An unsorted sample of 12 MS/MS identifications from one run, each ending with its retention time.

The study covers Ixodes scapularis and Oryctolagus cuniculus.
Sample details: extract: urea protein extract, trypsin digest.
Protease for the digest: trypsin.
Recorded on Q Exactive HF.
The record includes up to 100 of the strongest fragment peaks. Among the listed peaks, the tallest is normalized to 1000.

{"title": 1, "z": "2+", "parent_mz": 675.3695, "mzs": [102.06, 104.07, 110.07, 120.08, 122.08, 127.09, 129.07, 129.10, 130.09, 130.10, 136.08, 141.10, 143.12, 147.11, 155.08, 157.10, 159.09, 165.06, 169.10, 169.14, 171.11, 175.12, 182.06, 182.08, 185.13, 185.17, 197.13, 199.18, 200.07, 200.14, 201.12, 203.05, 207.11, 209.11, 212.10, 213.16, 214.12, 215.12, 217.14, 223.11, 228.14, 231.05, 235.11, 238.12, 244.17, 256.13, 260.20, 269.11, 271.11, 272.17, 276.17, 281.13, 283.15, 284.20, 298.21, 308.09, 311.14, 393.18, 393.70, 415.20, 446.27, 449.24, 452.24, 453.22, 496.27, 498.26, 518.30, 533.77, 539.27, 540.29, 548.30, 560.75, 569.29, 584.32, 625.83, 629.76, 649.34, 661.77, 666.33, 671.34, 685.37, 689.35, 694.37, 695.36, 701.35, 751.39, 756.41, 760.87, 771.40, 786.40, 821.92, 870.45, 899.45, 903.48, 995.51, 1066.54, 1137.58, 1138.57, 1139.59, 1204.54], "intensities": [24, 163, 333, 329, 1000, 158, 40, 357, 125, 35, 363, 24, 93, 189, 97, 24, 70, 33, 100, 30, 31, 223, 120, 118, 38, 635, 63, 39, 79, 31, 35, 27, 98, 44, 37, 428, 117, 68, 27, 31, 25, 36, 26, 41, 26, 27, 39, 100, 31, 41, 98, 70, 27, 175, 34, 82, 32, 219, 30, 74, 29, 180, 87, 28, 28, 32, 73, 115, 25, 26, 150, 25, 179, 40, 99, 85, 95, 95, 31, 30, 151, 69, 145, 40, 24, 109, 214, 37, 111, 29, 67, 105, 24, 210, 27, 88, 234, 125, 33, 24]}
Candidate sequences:
* VIAYFAHVGASSK | confident, 99%
Fragment ions: 147.11 -> y1+, 449.24 -> y5+, 548.30 -> y6+, 685.37 -> y7+, 756.41 -> y8+, 903.48 -> y9+, 452.24 -> y9++, 1066.54 -> y10+, 533.77 -> y10++, 1137.58 -> y11+, 569.29 -> y11++, 625.83 -> y12++, 213.16 -> b2+, 284.20 -> b3+, 129.10 -> y1-H2O+, 130.09 -> y1-NH3+, 185.17 -> a2+, 129.07 -> GA internal, 157.10 -> VG internal, 185.13 -> IA internal, 207.11 -> AY-CO internal, 209.11 -> AH internal, 228.14 -> VGA internal, 235.11 -> AY internal, 283.15 -> YF-CO internal, 311.14 -> YF internal, 453.22 -> AYFA internal, 110.07 -> imm(H), 120.08 -> imm(F), 136.08 -> imm(Y)
Elution time: 73.0 minutes

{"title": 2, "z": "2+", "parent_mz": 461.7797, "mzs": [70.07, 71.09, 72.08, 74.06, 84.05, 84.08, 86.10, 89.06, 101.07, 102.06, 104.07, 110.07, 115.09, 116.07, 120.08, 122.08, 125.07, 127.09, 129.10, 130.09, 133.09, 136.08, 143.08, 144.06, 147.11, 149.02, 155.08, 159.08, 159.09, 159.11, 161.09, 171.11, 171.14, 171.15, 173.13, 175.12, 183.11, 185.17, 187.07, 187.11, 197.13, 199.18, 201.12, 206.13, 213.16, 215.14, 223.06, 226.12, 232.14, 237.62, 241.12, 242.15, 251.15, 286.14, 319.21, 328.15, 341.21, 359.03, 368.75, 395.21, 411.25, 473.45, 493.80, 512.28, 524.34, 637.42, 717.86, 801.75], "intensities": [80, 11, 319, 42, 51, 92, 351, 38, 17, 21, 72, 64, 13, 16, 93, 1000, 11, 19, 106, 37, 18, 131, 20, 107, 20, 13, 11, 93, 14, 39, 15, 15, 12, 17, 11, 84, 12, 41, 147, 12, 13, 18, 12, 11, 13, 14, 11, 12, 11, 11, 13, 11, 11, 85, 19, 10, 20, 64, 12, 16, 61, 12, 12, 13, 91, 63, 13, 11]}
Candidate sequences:
* DAVILHVR | probable, 95%
Fragment ions: 175.12 -> y1+, 411.25 -> y3+, 524.34 -> y4+, 637.42 -> y5+, 319.21 -> y5++, 187.07 -> b2+, 286.14 -> b3+, 159.08 -> a2+, 72.08 -> imm(V), 86.10 -> imm(L/I), 110.07 -> imm(H)
Elution time: 64.1 minutes

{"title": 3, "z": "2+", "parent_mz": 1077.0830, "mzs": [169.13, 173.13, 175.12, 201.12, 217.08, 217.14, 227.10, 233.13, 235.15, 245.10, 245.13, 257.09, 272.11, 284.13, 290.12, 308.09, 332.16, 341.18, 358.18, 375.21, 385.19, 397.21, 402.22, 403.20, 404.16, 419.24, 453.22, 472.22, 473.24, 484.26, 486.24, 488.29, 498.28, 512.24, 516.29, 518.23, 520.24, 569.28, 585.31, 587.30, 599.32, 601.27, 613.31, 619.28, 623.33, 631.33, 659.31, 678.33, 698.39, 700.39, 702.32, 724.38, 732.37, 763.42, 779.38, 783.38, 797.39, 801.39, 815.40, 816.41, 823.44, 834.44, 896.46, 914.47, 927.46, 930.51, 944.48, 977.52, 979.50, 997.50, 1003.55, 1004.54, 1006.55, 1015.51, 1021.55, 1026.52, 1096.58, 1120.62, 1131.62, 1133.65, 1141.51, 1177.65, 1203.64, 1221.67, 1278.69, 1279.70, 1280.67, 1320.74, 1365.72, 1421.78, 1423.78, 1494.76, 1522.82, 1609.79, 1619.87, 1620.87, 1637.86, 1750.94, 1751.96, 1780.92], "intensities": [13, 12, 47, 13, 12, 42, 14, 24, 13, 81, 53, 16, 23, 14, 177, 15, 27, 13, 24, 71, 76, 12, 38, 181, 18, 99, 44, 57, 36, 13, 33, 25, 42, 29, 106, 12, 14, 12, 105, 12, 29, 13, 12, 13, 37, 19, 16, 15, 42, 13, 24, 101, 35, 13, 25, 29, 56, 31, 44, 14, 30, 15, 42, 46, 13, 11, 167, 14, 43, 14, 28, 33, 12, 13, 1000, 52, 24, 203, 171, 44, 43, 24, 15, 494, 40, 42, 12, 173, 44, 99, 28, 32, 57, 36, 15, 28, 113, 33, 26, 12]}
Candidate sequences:
* SAMLIDTTVTVPTVTGFPFR | probable, 90%
Fragment ions: 175.12 -> y1+, 419.24 -> y3+, 623.33 -> y5+, 724.38 -> y6+, 823.44 -> y7+, 1021.55 -> y9+, 1120.62 -> y10+, 1221.67 -> y11+, 1320.74 -> y12+, 1421.78 -> y13+, 1522.82 -> y14+, 1637.86 -> y15+, 1750.94 -> y16+, 290.12 -> b3+, 403.20 -> b4+, 516.29 -> b5+, 732.37 -> b7+, 402.22 -> y3-NH3+, 1003.55 -> y9-H2O+, 1004.54 -> y9-NH3+, 272.11 -> b3-H2O+, 385.19 -> b4-H2O+, 498.28 -> b5-H2O+, 613.31 -> b6-H2O+, 815.40 -> b8-H2O+, 914.47 -> b9-H2O+, 1015.51 -> b10-H2O+, 375.21 -> a4+, 488.29 -> a5+, 173.13 -> TV-CO internal, 201.12 -> TV internal, 217.08 -> DT internal, 217.14 -> ML-CO internal, 245.13 -> ML internal
Elution time: 116.1 minutes

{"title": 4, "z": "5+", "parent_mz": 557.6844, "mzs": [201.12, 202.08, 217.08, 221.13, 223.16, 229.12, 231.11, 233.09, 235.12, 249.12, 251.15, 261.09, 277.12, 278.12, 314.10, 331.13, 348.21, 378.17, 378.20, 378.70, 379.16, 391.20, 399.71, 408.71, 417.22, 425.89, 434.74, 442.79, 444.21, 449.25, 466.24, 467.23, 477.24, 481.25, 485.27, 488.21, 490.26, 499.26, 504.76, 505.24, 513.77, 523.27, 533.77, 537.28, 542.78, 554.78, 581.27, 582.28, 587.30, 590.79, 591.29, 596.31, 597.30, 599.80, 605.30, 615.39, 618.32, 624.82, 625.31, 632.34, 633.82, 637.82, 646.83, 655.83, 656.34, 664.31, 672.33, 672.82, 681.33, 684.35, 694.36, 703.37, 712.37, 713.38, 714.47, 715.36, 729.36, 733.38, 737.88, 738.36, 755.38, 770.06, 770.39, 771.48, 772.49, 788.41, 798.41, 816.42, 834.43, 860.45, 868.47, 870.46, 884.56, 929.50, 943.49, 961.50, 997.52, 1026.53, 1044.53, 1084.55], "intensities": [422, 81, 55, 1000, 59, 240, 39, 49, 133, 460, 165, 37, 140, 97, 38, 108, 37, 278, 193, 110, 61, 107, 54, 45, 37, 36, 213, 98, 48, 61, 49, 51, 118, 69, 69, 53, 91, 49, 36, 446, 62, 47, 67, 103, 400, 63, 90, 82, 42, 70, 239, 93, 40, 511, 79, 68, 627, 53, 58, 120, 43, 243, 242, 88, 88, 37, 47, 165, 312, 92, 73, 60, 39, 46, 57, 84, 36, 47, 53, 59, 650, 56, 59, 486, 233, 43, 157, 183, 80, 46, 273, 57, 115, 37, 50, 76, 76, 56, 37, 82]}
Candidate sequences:
* TFEVPHLHFTTLYNSELHLNTDR | confident, 99%
Fragment ions: 391.20 -> y3+, 505.24 -> y4+, 618.32 -> y5+, 755.38 -> y6+, 378.20 -> y6++, 868.47 -> y7+, 434.74 -> y7++, 997.52 -> y8+, 499.26 -> y8++, 1084.55 -> y9+, 542.78 -> y9++, 599.80 -> y10++, 681.33 -> y11++, 737.88 -> y12++, 788.41 -> y13++, 770.06 -> y19+++, 249.12 -> b2+, 378.17 -> b3+, 477.24 -> b4+, 961.50 -> b8+, 481.25 -> b8++, 554.78 -> b9++, 655.83 -> b11++, 712.37 -> b12++, 488.21 -> y4-NH3+, 738.36 -> y6-NH3+, 490.26 -> y8-H2O++, 533.77 -> y9-H2O++, 590.79 -> y10-H2O++, 591.29 -> y10-NH3++, 672.33 -> y11-H2O++, 672.82 -> y11-NH3++, 729.36 -> y12-NH3++, 231.11 -> b2-H2O+, 943.49 -> b8-H2O+, 596.31 -> b10-H2O++, 646.83 -> b11-H2O++, 703.37 -> b12-H2O++, 221.13 -> a2+, 201.12 -> EV-CO internal, 202.08 -> NS internal, 217.08 -> SE internal, 223.16 -> HL-CO internal, 229.12 -> EV internal, 235.12 -> PH internal, 251.15 -> HL internal, 277.12 -> FE internal, 278.12 -> YN internal, 331.13 -> NSE internal, 348.21 -> PHL internal, 444.21 -> NSEL internal, 466.24 -> HLNT internal, 467.23 -> SELH internal, 485.27 -> PHLH internal, 632.34 -> PHLHF internal, 733.38 -> PHLHFT internal, 656.34 -> b11++ 13C
Elution time: 96.2 minutes

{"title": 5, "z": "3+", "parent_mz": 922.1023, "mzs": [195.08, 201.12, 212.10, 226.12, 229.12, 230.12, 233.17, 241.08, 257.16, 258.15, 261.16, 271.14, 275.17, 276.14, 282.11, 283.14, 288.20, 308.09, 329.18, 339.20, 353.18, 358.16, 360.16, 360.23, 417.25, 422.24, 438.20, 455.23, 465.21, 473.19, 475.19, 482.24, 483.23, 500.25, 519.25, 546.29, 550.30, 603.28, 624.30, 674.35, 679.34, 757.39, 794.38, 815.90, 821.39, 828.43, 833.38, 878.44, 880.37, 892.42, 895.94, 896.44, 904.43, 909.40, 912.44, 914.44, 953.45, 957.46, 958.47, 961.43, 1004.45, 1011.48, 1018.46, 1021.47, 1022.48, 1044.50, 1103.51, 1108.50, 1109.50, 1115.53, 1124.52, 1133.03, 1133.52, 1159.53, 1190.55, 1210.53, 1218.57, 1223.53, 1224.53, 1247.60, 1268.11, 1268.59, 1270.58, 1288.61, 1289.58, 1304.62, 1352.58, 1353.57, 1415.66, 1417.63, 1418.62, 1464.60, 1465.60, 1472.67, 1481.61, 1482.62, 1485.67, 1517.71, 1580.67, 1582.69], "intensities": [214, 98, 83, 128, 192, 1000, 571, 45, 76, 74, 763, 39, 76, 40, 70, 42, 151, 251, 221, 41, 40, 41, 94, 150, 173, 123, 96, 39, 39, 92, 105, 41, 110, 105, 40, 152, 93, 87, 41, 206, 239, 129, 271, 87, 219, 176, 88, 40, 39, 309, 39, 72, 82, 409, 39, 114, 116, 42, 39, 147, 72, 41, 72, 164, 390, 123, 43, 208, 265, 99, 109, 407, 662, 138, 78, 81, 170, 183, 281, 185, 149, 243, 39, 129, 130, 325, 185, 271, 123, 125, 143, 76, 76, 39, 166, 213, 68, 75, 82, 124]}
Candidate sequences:
* TQVGNPFDDKTEQGPQIDDEQFQK | confident, 99%
Fragment ions: 275.17 -> y2+, 422.24 -> y3+, 550.30 -> y4+, 679.34 -> y5+, 794.38 -> y6+, 909.40 -> y7+, 1022.48 -> y8+, 1247.60 -> y10+, 624.30 -> y10++, 1304.62 -> y11+, 895.94 -> y15++, 953.45 -> y16++, 1133.03 -> y19++, 1218.57 -> y21++, 230.12 -> b2+, 329.18 -> b3+, 500.25 -> b5+, 1517.71 -> b14+, 257.16 -> y2-H2O+, 258.15 -> y2-NH3+, 1133.52 -> y9-NH3+, 1415.66 -> y12-NH3+, 1124.52 -> y19-NH3++, 212.10 -> b2-H2O+, 482.24 -> b5-H2O+, 483.23 -> b5-NH3+, 271.14 -> VGN internal, 283.14 -> QGP internal, 339.20 -> PQI internal, 360.16 -> PFD internal, 473.19 -> IDDE internal, 475.19 -> PFDD internal, 603.28 -> PFDDK internal, 896.44 -> y15++ 13C
Elution time: 74.1 minutes

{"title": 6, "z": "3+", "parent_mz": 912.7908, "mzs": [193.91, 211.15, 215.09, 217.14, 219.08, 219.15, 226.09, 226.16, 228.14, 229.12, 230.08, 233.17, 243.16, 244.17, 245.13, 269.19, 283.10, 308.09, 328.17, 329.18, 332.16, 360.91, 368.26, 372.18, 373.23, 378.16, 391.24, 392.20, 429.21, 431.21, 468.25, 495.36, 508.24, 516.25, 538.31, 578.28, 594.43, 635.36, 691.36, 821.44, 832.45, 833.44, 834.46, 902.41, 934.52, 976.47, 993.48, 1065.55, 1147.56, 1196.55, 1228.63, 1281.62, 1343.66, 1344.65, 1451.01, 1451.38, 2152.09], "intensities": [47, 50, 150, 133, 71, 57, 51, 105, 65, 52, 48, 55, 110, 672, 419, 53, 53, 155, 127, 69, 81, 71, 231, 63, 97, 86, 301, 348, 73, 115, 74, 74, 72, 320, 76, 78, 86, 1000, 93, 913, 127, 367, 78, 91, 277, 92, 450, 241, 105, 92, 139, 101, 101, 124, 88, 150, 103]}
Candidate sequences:
* KSPFFSGNQPGFVDYMIWPFFPK | confident, 99%
Fragment ions: 244.17 -> y2+, 391.24 -> y3+, 538.31 -> y4+, 635.36 -> y5+, 821.44 -> y6+, 934.52 -> y7+, 1065.55 -> y8+, 1228.63 -> y9+, 1343.66 -> y10+, 993.48 -> b9+, 1147.56 -> b11+, 226.16 -> y2-H2O+, 976.47 -> b9-NH3+, 217.14 -> PF-CO internal, 245.13 -> PF internal, 332.16 -> SPF internal, 378.16 -> VDY internal, 392.20 -> PFF internal, 431.21 -> MIW internal, 516.25 -> PGFVD internal
Elution time: 133.7 minutes

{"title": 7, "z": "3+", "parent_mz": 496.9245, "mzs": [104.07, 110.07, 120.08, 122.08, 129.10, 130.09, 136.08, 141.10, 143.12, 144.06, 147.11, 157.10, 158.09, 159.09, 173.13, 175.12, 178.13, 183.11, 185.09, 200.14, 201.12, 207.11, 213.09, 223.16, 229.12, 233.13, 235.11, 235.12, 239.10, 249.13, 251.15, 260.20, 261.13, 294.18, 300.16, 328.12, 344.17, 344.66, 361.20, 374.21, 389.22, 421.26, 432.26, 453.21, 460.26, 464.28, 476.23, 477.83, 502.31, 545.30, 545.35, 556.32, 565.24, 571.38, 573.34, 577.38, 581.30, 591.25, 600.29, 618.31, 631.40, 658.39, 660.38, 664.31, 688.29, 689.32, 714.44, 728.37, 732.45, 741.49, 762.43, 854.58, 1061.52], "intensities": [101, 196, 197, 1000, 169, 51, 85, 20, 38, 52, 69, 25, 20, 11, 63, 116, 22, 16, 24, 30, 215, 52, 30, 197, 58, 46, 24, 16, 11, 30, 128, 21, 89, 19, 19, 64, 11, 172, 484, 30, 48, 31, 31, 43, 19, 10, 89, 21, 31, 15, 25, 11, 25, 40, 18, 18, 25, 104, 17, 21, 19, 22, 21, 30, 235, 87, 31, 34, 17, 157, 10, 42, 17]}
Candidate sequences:
* DLAKPYIPDDWR | confident, 99%
Fragment ions: 175.12 -> y1+, 361.20 -> y2+, 476.23 -> y3+, 591.25 -> y4+, 344.66 -> y5++, 1061.52 -> y8+, 229.12 -> b2+, 300.16 -> b3+, 158.09 -> y1-NH3+, 344.17 -> y2-NH3+, 201.12 -> a2+, 328.12 -> PDD internal, 374.21 -> PYI internal, 389.22 -> KPY internal, 460.26 -> AKPY internal, 502.31 -> KPYI internal, 136.08 -> imm(Y), 159.09 -> imm(W)
Likely interfering peptide: HIGLPLTIK, charge 2, m/z 496.32; its peaks: 147.11 -> y1+, 251.15 -> b2+, 260.20 -> y2+, 421.26 -> b4+, 571.38 -> y5+, 631.40 -> b6+, 732.45 -> b7+, 741.49 -> y7+, 854.58 -> y8+
Elution time: 82.7 minutes

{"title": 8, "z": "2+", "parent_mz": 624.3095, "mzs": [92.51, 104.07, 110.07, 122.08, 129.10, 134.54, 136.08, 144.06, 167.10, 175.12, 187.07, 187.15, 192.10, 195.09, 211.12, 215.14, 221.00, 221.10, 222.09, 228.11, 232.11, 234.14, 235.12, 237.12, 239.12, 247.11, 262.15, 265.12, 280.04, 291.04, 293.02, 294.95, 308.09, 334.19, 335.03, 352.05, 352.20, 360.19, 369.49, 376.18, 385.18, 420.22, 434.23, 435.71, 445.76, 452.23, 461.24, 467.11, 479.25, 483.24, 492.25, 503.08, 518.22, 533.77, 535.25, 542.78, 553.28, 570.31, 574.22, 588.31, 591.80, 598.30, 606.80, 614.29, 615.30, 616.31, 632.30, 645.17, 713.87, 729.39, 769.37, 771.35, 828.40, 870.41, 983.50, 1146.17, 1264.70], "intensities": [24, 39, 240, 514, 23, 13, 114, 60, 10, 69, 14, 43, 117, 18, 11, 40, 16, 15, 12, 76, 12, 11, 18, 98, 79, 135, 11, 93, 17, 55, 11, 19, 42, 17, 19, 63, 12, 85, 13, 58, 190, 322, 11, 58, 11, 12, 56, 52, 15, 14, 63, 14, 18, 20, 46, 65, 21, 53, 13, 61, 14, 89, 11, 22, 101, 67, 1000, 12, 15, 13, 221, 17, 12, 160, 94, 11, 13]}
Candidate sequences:
* YTLTHPDGTSR | confident, 99%
Fragment ions: 175.12 -> y1+, 262.15 -> y2+, 420.22 -> y4+, 535.25 -> y5+, 632.30 -> y6+, 769.37 -> y7+, 385.18 -> y7++, 870.41 -> y8+, 435.71 -> y8++, 983.50 -> y9+, 492.25 -> y9++, 542.78 -> y10++, 265.12 -> b2+, 479.25 -> b4+, 616.31 -> b5+, 518.22 -> y5-NH3+, 614.29 -> y6-H2O+, 376.18 -> y7-H2O++, 483.24 -> y9-H2O++, 533.77 -> y10-H2O++, 247.11 -> b2-H2O+, 360.19 -> b3-H2O+, 461.24 -> b4-H2O+, 598.30 -> b5-H2O+, 237.12 -> a2+, 588.31 -> a5+, 615.30 -> prec-H2O++, 187.15 -> TL-CO internal, 211.12 -> TH-CO internal, 215.14 -> TL internal, 221.10 -> TH-H2O internal, 235.12 -> HP internal, 239.12 -> TH internal, 334.19 -> LTH-H2O internal, 352.20 -> LTH internal, 110.07 -> imm(H), 136.08 -> imm(Y)
Elution time: 47.5 minutes

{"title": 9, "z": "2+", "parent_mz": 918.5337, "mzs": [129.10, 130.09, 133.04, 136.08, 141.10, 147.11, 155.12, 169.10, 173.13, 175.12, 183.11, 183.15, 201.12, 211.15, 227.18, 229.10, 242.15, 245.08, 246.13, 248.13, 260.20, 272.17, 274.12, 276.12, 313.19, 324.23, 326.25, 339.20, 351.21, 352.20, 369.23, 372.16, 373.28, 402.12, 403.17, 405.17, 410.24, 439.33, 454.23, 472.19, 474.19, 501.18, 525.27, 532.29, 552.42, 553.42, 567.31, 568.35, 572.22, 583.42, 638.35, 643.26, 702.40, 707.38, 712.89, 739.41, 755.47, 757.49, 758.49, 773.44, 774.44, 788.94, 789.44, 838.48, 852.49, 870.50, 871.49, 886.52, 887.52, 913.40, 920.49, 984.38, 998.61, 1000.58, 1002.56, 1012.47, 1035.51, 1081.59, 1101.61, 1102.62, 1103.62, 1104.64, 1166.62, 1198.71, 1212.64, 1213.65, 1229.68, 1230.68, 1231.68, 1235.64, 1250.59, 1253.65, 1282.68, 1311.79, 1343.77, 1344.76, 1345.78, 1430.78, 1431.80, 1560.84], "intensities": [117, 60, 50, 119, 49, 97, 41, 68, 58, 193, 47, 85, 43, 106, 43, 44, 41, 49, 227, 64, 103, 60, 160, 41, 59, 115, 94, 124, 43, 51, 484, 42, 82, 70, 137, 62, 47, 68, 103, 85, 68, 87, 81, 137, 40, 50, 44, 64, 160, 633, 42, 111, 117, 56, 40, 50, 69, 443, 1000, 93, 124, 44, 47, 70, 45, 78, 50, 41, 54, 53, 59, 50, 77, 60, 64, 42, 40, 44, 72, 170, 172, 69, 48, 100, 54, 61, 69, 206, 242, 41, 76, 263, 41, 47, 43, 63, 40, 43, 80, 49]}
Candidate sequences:
* APLQDLSIKDGDPLLLK | confident, 99%
Fragment ions: 147.11 -> y1+, 260.20 -> y2+, 373.28 -> y3+, 583.42 -> y5+, 755.47 -> y7+, 870.50 -> y8+, 1198.71 -> y11+, 169.10 -> b2+, 410.24 -> b4+, 525.27 -> b5+, 638.35 -> b6+, 838.48 -> b8+, 1081.59 -> b10+, 1253.65 -> b12+, 788.94 -> b15++, 129.10 -> y1-H2O+, 130.09 -> y1-NH3+, 852.49 -> y8-H2O+, 707.38 -> b7-H2O+, 532.29 -> b10-H2O++, 1235.64 -> b12-H2O+, 141.10 -> a2+, 324.23 -> PLL internal, 339.20 -> PLQ internal, 454.23 -> PLQD internal, 789.44 -> b15++ 13C
Elution time: 94.9 minutes

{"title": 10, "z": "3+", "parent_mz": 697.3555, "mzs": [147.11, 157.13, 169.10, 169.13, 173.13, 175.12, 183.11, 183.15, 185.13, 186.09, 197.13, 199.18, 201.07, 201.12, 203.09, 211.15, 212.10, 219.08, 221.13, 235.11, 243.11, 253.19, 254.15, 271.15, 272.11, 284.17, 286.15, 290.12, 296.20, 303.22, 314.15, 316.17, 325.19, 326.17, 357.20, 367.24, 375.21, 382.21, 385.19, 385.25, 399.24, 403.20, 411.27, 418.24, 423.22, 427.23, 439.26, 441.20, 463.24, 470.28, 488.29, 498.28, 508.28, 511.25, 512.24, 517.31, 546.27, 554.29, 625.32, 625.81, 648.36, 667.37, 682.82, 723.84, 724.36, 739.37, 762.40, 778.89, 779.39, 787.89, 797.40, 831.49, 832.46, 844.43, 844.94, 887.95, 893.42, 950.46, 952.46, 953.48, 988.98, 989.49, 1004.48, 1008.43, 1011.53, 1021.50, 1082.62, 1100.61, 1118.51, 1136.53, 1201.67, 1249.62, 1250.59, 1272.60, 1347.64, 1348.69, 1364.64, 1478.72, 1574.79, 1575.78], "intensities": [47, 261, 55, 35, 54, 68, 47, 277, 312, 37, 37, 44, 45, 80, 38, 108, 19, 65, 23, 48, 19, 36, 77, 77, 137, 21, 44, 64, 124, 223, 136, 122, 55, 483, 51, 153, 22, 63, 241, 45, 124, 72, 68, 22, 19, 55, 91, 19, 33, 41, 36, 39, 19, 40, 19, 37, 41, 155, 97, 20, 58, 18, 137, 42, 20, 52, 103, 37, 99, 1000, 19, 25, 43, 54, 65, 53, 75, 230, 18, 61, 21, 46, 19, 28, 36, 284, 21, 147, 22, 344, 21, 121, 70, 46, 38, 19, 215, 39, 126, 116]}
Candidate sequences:
* IAMSIPIDIDAGMNMVDRK | confident, 99%
Fragment ions: 147.11 -> y1+, 303.22 -> y2+, 418.24 -> y3+, 517.31 -> y4+, 648.36 -> y5+, 762.40 -> y6+, 950.46 -> y8+, 1021.50 -> y9+, 511.25 -> y9++, 1136.53 -> y10+, 1249.62 -> y11+, 625.32 -> y11++, 1364.64 -> y12+, 682.82 -> y12++, 739.37 -> y13++, 1574.79 -> y14+, 787.89 -> y14++, 844.43 -> y15++, 887.95 -> y16++, 953.48 -> y17++, 988.98 -> y18++, 185.13 -> b2+, 316.17 -> b3+, 403.20 -> b4+, 1004.48 -> y9-NH3+, 1118.51 -> y10-H2O+, 778.89 -> y14-H2O++, 779.39 -> y14-NH3++, 385.19 -> b4-H2O+, 498.28 -> b5-H2O+, 157.13 -> a2+, 375.21 -> a4+, 173.13 -> SI-CO internal, 183.11 -> SI-H2O internal, 183.15 -> IP-CO internal, 201.07 -> MS-H2O internal, 201.12 -> SI internal, 203.09 -> AM internal, 211.15 -> IP internal, 219.08 -> MS internal, 272.11 -> AMS-H2O internal, 290.12 -> AMS internal, 326.17 -> PID internal, 411.27 -> SIPI internal, 439.26 -> IPID internal, 554.29 -> PIDID internal, 844.94 -> y15++ 13C, 989.49 -> y18++ 13C
Elution time: 106.3 minutes

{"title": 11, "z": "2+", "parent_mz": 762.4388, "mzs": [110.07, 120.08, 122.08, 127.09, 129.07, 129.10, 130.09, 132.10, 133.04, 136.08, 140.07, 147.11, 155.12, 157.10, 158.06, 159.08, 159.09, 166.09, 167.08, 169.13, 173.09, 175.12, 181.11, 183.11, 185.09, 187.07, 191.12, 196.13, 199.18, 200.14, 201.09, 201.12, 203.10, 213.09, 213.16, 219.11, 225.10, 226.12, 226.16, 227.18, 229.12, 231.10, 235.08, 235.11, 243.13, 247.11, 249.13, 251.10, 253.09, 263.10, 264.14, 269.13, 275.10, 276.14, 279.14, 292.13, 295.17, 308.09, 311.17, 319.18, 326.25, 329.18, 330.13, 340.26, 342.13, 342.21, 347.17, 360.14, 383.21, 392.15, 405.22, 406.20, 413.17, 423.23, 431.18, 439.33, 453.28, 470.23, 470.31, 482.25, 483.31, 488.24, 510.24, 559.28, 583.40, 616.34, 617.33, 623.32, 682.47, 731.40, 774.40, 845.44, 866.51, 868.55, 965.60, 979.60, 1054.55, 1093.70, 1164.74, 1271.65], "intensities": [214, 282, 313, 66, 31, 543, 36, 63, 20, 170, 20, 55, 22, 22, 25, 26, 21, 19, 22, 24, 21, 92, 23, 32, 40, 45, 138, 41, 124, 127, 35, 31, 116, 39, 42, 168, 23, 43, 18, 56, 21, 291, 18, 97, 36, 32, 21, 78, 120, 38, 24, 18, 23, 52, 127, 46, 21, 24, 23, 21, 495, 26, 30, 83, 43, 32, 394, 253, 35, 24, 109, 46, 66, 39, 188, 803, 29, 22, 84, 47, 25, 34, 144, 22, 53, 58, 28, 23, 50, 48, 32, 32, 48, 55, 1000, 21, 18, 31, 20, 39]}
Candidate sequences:
* TEEAKPWVLPVVR | confident, 99%
Fragment ions: 175.12 -> y1+, 470.31 -> y4+, 583.40 -> y5+, 682.47 -> y6+, 868.55 -> y7+, 965.60 -> y8+, 483.31 -> y8++, 1093.70 -> y9+, 1164.74 -> y10+, 231.10 -> b2+, 360.14 -> b3+, 431.18 -> b4+, 559.28 -> b5+, 453.28 -> y4-NH3+, 213.09 -> b2-H2O+, 342.13 -> b3-H2O+, 413.17 -> b4-H2O+, 617.33 -> b11-NH3++, 203.10 -> a2+, 311.17 -> EAK-H2O internal, 329.18 -> EAK internal, 330.13 -> EEA internal, 383.21 -> PWV internal, 159.09 -> imm(W)
Elution time: 88.7 minutes

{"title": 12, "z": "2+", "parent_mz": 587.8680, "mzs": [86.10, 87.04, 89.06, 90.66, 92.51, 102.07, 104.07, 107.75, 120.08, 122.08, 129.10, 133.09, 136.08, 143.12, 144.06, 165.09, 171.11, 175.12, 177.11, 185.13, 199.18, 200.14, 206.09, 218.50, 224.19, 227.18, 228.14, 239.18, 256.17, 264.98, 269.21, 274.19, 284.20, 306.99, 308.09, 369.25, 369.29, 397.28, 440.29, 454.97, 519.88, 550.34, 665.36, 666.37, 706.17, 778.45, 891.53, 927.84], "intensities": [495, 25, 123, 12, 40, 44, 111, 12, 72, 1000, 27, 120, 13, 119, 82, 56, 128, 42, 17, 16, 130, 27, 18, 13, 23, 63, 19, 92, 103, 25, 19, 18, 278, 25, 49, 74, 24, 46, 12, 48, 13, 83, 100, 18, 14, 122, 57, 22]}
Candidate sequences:
* GLLLLDYLVR | confident, 99%
Fragment ions: 175.12 -> y1+, 274.19 -> y2+, 550.34 -> y4+, 665.36 -> y5+, 778.45 -> y6+, 891.53 -> y7+, 171.11 -> b2+, 284.20 -> b3+, 397.28 -> b4+, 143.12 -> a2+, 369.29 -> a4+, 86.10 -> imm(L/I), 136.08 -> imm(Y)
Elution time: 129.1 minutes